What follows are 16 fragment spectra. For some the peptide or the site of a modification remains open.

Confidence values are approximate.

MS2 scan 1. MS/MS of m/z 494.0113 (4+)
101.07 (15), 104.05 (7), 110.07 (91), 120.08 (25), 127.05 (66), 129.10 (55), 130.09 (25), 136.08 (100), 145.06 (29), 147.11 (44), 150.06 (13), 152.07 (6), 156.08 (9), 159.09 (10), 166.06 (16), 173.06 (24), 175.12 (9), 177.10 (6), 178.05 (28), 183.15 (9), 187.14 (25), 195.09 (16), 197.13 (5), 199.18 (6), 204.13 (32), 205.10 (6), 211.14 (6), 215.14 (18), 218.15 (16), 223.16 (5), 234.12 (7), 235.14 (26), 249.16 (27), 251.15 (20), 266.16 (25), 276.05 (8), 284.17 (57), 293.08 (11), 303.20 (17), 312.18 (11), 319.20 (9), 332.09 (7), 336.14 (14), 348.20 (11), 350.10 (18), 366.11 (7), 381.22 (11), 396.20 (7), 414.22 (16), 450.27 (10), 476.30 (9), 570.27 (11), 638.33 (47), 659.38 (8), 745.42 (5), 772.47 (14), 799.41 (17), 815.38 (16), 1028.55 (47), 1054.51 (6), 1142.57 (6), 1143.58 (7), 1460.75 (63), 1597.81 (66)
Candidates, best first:
- VYIHGFLDGRDVGPQTAK	90%
Cleavages seen: 7 of 17
Fragment ions:
- 147.11: y(1)
- 218.15: y(2)
- 319.20: y(3)
- 1028.55: y(10)
- 1143.58: y(11)
- 1460.75: y(14)
- 1597.81: y(15)
- 799.41: y(15) 2+
- 129.10: y(1)-H2O
- 130.09: y(1)-NH3
- 235.14: a(2)
- 414.22: internal YIH
- 101.07: Q immonium
- 110.07: H immonium
- 120.08: F immonium
- 136.08: Y immonium

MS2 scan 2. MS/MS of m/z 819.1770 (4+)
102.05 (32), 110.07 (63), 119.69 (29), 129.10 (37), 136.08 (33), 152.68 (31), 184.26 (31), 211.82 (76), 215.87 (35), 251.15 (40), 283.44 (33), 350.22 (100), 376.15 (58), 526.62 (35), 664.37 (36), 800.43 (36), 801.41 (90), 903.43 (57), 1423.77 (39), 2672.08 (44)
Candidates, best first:
- IHVFYGDALELADAVHVTAPYDVIFIDAAK	60%
Fragment ions:
- 664.37: y(6)
- 1423.77: y(13)
- 251.15: b(2)
- 350.22: b(3)
- 903.43: b(8)
- 129.10: y(1)-H2O
- 376.15: internal PYD
- 102.05: E immonium
- 110.07: H immonium
- 136.08: Y immonium

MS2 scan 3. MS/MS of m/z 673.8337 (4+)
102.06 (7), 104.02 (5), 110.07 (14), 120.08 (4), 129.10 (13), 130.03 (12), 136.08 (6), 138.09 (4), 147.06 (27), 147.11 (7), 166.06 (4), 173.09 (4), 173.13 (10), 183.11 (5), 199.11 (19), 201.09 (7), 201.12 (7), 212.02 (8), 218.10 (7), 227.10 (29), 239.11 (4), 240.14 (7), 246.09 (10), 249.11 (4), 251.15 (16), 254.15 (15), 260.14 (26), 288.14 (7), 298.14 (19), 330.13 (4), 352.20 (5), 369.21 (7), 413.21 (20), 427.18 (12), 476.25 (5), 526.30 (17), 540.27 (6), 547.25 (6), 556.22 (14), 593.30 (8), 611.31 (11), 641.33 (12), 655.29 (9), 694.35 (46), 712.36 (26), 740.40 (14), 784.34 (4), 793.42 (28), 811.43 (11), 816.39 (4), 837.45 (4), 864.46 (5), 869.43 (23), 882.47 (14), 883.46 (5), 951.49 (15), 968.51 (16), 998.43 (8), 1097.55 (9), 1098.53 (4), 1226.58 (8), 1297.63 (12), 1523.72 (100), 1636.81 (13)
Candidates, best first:
- IHTSTATVAC[+71.0371]LPEAEEVEVDIHEK	90%
Fragment ions:
- 147.11: y(1)
- 413.21: y(3)
- 526.30: y(4)
- 641.33: y(5)
- 740.40: y(6)
- 869.43: y(7)
- 968.51: y(8)
- 1097.55: y(9)
- 1226.58: y(10)
- 1297.63: y(11)
- 1523.72: y(13)
- 1636.81: y(14)
- 251.15: b(2)
- 352.20: b(3)
- 540.27: b(5)
- 611.31: b(6)
- 712.36: b(7)
- 811.43: b(8)
- 882.47: b(9)
- 129.10: y(1)-H2O
- 951.49: y(8)-NH3
- 476.25: y(8)-NH3 2+
- 593.30: b(6)-H2O
- 694.35: b(7)-H2O
- 793.42: b(8)-H2O
- 864.46: b(9)-H2O
- 173.09: internal TA
- 173.13: internal TV-CO
- 183.11: internal TV-H2O
- 199.11: internal PE-CO
- 201.09: internal EA
- 201.12: internal TV
- 218.10: internal AC[+71.0371]-CO
- 227.10: internal PE
- 239.11: internal HT
- 246.09: internal AC[+71.0371]
- 260.14: internal C[+71.0371]L-CO
- 288.14: internal C[+71.0371]L
- 298.14: internal PEA
- 330.13: internal EAE
- 427.18: internal PEAE
- 556.22: internal PEAEE
- 655.29: internal PEAEEV
- 102.06: E immonium
- 110.07: H immonium

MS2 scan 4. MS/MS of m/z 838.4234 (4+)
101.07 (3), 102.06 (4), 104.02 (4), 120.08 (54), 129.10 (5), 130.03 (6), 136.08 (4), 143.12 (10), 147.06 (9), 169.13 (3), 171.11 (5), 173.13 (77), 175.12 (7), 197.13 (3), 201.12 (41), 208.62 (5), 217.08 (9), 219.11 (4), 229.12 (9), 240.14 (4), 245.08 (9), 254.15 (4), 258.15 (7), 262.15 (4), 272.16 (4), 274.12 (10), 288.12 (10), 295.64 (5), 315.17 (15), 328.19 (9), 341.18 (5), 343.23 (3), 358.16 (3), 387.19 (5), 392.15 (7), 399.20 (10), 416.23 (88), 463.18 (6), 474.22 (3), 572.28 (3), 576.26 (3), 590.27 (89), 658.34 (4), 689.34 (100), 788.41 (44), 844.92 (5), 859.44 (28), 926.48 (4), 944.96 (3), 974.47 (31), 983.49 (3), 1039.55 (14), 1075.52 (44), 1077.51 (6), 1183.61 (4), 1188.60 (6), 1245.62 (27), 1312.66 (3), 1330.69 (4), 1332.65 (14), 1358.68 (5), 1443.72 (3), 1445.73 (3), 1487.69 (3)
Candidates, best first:
- TVNPITHYIGSFIDEFALSGITDAVVC[+71.0371]PGSR	90%
Fragment ions:
- 175.12: y(1)
- 262.15: y(2)
- 416.23: y(4)
- 208.62: y(4) 2+
- 590.27: y(5)
- 295.64: y(5) 2+
- 689.34: y(6)
- 788.41: y(7)
- 859.44: y(8)
- 974.47: y(9)
- 1075.52: y(10)
- 1188.60: y(11)
- 1245.62: y(12)
- 1332.65: y(13)
- 1445.73: y(14)
- 201.12: b(2)
- 315.17: b(3)
- 926.48: b(8)
- 1039.55: b(9)
- 1183.61: b(11)
- 399.20: y(4)-NH3
- 1312.66: b(12)-H2O
- 944.96: b(17)-NH3 2+
- 173.13: a(2)
- 143.12: internal IG-CO
- 171.11: internal IG
- 217.08: internal TD
- 219.11: internal FA
- 229.12: internal ID
- 240.14: internal IGS-H2O
- 245.08: internal DE
- 254.15: internal ALS-H2O
- 258.15: internal IGS
- 272.16: internal ALS
- 274.12: internal VC[+71.0371]
- 288.12: internal TDA
- 358.16: internal IDE
- 387.19: internal GITD
- 392.15: internal DEF
- 463.18: internal DEFA
- 102.06: E immonium
- 120.08: F immonium
- 136.08: Y immonium

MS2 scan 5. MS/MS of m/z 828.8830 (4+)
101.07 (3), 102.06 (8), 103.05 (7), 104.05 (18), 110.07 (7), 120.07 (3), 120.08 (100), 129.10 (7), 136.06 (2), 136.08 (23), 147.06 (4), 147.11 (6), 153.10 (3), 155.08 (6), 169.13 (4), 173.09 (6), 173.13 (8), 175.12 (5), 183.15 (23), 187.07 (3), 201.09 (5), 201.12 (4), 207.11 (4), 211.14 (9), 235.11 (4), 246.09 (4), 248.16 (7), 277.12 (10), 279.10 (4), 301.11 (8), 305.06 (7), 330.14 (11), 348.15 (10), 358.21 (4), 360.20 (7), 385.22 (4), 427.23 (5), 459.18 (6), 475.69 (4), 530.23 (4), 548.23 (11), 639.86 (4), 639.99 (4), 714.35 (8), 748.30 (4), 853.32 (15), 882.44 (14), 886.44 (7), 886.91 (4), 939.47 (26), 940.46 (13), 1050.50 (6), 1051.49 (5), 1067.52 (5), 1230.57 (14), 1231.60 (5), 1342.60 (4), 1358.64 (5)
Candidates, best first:
- EAFEAC[+71.0371]MPIFSLMGENIQYQGPAGSGQHTK	90%
Fragment ions:
- 147.11: y(1)
- 248.16: y(2)
- 385.22: y(3)
- 714.35: y(7)
- 882.44: y(9)
- 939.47: y(10)
- 1067.52: y(11)
- 1230.57: y(12)
- 1358.64: y(13)
- 886.44: y(17) 2+
- 201.09: b(2)
- 348.15: b(3)
- 548.23: b(5)
- 853.32: b(7)
- 129.10: y(1)-H2O
- 1050.50: y(11)-NH3
- 330.14: b(3)-H2O
- 459.18: b(4)-H2O
- 530.23: b(5)-H2O
- 102.06: a(1)
- 173.09: a(2)
- 155.08: internal GP
- 173.13: internal SL-CO
- 183.15: internal PI-CO
- 187.07: internal GE
- 201.12: internal SL
- 207.11: internal FS-CO
- 211.14: internal PI
- 235.11: internal FS
- 246.09: internal AC[+71.0371]
- 277.12: internal FE
- 301.11: internal GEN
- 358.21: internal PIF
- 101.07: Q immonium
- 104.05: M immonium
- 110.07: H immonium
- 120.08: F immonium
- 136.08: Y immonium

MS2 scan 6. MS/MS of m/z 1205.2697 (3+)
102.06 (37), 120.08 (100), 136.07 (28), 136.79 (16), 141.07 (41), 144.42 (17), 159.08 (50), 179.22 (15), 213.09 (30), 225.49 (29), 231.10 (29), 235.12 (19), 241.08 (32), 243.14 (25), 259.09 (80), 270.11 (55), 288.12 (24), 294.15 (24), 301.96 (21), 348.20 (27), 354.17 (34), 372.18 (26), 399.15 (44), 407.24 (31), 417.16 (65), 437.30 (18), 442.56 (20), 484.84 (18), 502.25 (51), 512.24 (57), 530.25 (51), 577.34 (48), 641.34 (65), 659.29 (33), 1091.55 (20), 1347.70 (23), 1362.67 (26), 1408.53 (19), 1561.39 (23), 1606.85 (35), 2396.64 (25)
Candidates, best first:
- GTEELFVDGDEIELNFQAPVHLSALFTPHLM(ox)K	90%
Cleavages seen: 8 of 31
Fragment ions:
- 294.15: y(2)
- 407.24: y(3)
- 641.34: y(5)
- 1606.85: y(14)
- 159.08: b(2)
- 288.12: b(3)
- 417.16: b(4)
- 530.25: b(5)
- 577.34: y(5)-CH4SO
- 141.07: b(2)-H2O
- 270.11: b(3)-H2O
- 399.15: b(4)-H2O
- 512.24: b(5)-H2O
- 659.29: b(6)-H2O
- 502.25: a(5)
- 213.09: internal TE-H2O
- 231.10: internal TE
- 235.12: internal PH
- 241.08: internal EE-H2O
- 243.14: internal EL
- 259.09: internal EE
- 354.17: internal EEL-H2O
- 372.18: internal EEL
- 102.06: E immonium
- 120.08: F immonium

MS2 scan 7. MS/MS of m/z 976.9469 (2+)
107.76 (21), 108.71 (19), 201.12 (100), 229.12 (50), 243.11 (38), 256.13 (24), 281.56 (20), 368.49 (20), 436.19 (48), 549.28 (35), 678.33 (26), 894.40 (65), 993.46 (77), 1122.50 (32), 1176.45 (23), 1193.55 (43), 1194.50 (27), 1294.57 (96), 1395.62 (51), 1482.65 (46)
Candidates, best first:
- DIGGQSTTAEVTDEIC[+71.0371]SR	90%
Fragment ions:
- 436.19: y(3)
- 549.28: y(4)
- 678.33: y(5)
- 894.40: y(7)
- 993.46: y(8)
- 1122.50: y(9)
- 1193.55: y(10)
- 1294.57: y(11)
- 1395.62: y(12)
- 1482.65: y(13)
- 229.12: b(2)
- 201.12: a(2)
- 243.11: internal GGQ

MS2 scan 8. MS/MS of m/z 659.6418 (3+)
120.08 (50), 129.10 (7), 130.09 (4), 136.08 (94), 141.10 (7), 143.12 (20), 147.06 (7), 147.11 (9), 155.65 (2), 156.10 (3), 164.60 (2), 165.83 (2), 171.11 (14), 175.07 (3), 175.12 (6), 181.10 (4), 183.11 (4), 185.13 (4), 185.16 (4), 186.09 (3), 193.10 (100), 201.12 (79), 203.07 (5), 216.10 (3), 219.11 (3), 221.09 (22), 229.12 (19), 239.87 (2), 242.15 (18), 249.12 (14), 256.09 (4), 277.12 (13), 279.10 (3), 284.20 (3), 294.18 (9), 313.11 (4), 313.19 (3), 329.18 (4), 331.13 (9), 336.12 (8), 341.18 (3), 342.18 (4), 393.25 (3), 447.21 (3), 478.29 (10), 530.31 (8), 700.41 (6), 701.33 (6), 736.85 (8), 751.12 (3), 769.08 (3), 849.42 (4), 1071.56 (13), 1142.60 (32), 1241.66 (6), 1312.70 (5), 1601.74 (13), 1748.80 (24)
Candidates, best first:
- DIFEAYQGEAPYDRFR	90%
Cleavages seen: 6 of 15
Fragment ions:
- 175.12: y(1)
- 478.29: y(3)
- 701.33: y(11) 2+
- 736.85: y(12) 2+
- 1601.74: y(13)
- 1748.80: y(14)
- 229.12: b(2)
- 201.12: a(2)
- 186.09: internal QG
- 249.12: internal FE-CO
- 277.12: internal FE
- 279.10: internal YD
- 120.08: F immonium
- 136.08: Y immonium

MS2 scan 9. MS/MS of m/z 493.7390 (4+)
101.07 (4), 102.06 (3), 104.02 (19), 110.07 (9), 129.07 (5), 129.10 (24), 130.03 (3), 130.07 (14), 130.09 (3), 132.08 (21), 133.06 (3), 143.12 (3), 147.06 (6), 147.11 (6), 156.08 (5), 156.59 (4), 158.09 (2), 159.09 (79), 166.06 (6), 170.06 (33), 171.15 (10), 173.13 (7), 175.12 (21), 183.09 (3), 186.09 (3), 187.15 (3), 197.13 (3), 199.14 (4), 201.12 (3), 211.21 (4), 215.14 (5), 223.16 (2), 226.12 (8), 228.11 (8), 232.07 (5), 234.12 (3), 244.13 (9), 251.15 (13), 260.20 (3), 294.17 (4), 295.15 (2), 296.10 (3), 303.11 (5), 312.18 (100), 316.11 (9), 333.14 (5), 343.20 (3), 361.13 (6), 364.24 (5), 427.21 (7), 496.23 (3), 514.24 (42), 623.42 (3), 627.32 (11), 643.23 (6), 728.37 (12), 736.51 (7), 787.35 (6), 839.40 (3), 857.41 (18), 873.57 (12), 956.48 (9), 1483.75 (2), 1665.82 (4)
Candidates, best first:
- WC[+71.0371]GANGIDKVETLSDHR	90%
Fragment ions:
- 175.12: y(1)
- 312.18: y(2)
- 156.59: y(2) 2+
- 427.21: y(3)
- 514.24: y(4)
- 627.32: y(5)
- 728.37: y(6)
- 857.41: y(7)
- 956.48: y(8)
- 1483.75: y(13)
- 361.13: b(2)
- 158.09: y(1)-NH3
- 294.17: y(2)-H2O
- 295.15: y(2)-NH3
- 496.23: y(4)-H2O
- 839.40: y(7)-H2O
- 643.23: b(6)-NH3
- 333.14: a(2)
- 101.07: internal GA-CO
- 129.07: internal GA
- 173.13: internal LS-CO
- 186.09: internal AN
- 187.15: internal TL-CO
- 197.13: internal TL-H2O
- 201.12: internal LS
- 215.14: internal TL
- 232.07: internal C[+71.0371]G
- 244.13: internal DK
- 303.11: internal C[+71.0371]GA
- 343.20: internal DKV
- 102.06: E immonium
- 110.07: H immonium
- 159.09: W immonium

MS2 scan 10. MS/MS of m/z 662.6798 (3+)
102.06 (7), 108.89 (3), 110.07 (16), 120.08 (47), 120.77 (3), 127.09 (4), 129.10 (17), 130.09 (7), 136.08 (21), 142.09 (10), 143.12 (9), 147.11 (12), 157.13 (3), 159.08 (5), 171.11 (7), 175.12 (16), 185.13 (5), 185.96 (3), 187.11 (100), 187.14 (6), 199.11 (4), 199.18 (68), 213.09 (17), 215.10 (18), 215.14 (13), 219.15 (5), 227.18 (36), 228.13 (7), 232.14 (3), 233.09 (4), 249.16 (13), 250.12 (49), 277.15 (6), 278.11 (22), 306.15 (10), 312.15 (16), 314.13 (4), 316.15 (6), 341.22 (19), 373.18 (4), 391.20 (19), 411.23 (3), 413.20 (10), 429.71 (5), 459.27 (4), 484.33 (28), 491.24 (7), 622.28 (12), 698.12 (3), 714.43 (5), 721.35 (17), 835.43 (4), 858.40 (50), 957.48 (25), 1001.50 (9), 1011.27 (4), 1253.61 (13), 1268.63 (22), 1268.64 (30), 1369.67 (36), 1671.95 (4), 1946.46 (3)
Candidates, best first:
- LLNYITPDVVHVMMQGR	99%
Cleavages seen: 11 of 16
Fragment ions:
- 175.12: y(1)
- 232.14: y(2)
- 491.24: y(4)
- 622.28: y(5)
- 721.35: y(6)
- 858.40: y(7)
- 429.71: y(7) 2+
- 957.48: y(8)
- 1268.63: y(11)
- 1369.67: y(12)
- 227.18: b(2)
- 341.22: b(3)
- 199.18: a(2)
- 312.15: internal PDV
- 314.13: internal TPD
- 391.20: internal LNY
- 411.23: internal PDVV
- 413.20: internal TPDV
- 110.07: H immonium
- 136.08: Y immonium

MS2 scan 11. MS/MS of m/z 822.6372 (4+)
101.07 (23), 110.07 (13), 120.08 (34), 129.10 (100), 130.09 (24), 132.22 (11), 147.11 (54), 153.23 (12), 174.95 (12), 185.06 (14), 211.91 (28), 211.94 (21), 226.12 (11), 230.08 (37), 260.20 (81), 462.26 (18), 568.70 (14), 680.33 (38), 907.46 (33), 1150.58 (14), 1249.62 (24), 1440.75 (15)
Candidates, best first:
- DNDDATHSHQFMQIEGLVVDKNISMSDLK	90%
Cleavages seen: 7 of 28
Fragment ions:
- 147.11: y(1)
- 260.20: y(2)
- 462.26: y(4)
- 680.33: y(6)
- 907.46: y(8)
- 1150.58: y(10)
- 230.08: b(2)
- 129.10: y(1)-H2O
- 130.09: y(1)-NH3
- 101.07: Q immonium
- 110.07: H immonium
- 120.08: F immonium

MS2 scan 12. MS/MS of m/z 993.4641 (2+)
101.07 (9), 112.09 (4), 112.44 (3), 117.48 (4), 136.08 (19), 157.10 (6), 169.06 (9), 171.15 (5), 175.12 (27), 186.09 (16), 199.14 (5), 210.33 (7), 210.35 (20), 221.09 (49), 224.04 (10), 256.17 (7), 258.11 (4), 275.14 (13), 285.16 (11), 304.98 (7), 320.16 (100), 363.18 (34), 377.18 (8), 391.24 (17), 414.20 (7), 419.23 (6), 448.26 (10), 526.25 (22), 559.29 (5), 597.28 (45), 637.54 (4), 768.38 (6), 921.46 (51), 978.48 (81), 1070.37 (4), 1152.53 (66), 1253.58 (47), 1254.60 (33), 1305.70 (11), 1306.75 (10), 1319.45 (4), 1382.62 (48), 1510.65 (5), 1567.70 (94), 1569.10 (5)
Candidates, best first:
- YGVVGQETC[+71.0371]GPGGIAYGMR	90%
Fragment ions:
- 175.12: y(1)
- 363.18: y(3)
- 526.25: y(4)
- 597.28: y(5)
- 921.46: y(9)
- 978.48: y(10)
- 1152.53: y(11)
- 1253.58: y(12)
- 1382.62: y(13)
- 1567.70: y(15)
- 221.09: b(2)
- 320.16: b(3)
- 419.23: b(4)
- 391.24: a(4)
- 157.10: internal GV
- 171.15: internal VV-CO
- 186.09: internal GQ
- 199.14: internal VV
- 256.17: internal GVV
- 258.11: internal QE
- 285.16: internal VGQ
- 414.20: internal VGQE
- 559.29: internal PGGIAY
- 101.07: Q immonium
- 136.08: Y immonium

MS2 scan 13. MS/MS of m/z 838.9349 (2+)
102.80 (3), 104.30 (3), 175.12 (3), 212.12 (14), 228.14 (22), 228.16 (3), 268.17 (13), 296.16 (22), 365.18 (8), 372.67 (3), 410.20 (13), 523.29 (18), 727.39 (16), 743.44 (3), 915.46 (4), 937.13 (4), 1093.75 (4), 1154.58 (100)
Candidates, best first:
- (pyro)-QAINIPAAGMPGGMPIR	90%
Cleavages seen: 6 of 16
Fragment ions:
- 175.12: y(1)
- 727.39: y(7)
- 915.46: y(9)
- 1154.58: y(12)
- 296.16: b(3)
- 410.20: b(4)
- 523.29: b(5)
- 268.17: a(3)
- 228.14: internal IN

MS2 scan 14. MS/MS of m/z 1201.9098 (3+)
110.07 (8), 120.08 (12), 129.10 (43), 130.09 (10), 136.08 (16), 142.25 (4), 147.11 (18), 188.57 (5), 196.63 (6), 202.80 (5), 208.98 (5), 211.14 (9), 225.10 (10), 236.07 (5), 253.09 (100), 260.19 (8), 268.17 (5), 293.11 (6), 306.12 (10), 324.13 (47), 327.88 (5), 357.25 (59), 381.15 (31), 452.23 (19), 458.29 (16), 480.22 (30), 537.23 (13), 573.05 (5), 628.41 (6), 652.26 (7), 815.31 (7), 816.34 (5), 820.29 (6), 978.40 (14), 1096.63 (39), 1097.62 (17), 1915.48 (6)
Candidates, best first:
- DHAGVGDYYGTYEAQELFDTFKPEELGITPLK	90%
Cleavages seen: 13 of 31
Fragment ions:
- 147.11: y(1)
- 260.19: y(2)
- 357.25: y(3)
- 458.29: y(4)
- 628.41: y(6)
- 1096.63: y(10)
- 253.09: b(2)
- 324.13: b(3)
- 381.15: b(4)
- 480.22: b(5)
- 537.23: b(6)
- 652.26: b(7)
- 978.40: b(9)
- 129.10: y(1)-H2O
- 130.09: y(1)-NH3
- 306.12: b(3)-H2O
- 225.10: a(2)
- 452.23: a(5)
- 211.14: internal PL
- 110.07: H immonium
- 120.08: F immonium
- 136.08: Y immonium

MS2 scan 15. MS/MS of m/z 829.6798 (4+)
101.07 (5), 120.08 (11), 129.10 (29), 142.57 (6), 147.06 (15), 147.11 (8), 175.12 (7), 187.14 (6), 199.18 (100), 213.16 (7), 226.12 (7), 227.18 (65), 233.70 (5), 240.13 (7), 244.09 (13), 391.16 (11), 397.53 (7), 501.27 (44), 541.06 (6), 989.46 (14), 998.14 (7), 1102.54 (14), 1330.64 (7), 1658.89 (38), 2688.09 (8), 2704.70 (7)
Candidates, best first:
- LLLC[+71.0371]SDGLTNKVEGTELKDILQSDSAPQEK	60%
Fragment ions:
- 147.11: y(1)
- 501.27: y(4)
- 989.46: y(9)
- 1102.54: y(10)
- 1330.64: y(12)
- 227.18: b(2)
- 129.10: y(1)-H2O
- 199.18: a(2)
- 226.12: internal PQ
- 101.07: Q immonium

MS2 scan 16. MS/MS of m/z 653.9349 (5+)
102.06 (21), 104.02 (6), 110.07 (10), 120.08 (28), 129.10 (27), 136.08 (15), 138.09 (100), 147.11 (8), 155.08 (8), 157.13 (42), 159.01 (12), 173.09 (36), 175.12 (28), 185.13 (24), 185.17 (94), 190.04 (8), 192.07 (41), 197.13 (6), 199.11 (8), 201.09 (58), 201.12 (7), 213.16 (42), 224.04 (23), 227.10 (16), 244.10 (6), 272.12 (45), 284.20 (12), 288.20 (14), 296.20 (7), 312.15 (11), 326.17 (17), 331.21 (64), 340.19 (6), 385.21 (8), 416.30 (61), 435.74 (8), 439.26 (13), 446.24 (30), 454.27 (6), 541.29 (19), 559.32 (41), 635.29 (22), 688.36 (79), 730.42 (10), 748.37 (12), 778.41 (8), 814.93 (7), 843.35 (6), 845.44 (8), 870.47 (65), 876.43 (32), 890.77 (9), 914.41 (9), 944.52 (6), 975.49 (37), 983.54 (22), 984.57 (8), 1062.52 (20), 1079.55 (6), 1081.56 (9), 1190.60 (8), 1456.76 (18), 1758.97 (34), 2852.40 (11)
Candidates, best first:
- VLAEAIAEGARENDAAEVFIDHVDQADIRK	90%
Cleavages seen: 11 of 29
Fragment ions:
- 147.11: y(1)
- 416.30: y(3)
- 730.42: y(6)
- 845.44: y(7)
- 944.52: y(8)
- 1081.56: y(9)
- 1456.76: y(12)
- 778.41: y(13) 2+
- 213.16: b(2)
- 284.20: b(3)
- 541.29: b(11) 2+
- 129.10: y(1)-H2O
- 185.17: a(2)
- 272.12: internal AEA
- 385.21: internal LAEA
- 102.06: E immonium
- 110.07: H immonium
- 120.08: F immonium

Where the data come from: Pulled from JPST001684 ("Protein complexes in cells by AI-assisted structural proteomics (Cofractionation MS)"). Species sampled: Bacillus subtilis subsp. subtilis str. 168. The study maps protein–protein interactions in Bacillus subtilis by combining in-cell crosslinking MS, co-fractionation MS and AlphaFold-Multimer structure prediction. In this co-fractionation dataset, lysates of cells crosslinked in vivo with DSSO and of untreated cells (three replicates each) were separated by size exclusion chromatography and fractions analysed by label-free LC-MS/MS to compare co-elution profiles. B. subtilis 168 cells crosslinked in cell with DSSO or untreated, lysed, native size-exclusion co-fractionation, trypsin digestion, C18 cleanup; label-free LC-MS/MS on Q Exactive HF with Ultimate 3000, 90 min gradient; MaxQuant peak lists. The protease here was trypsin.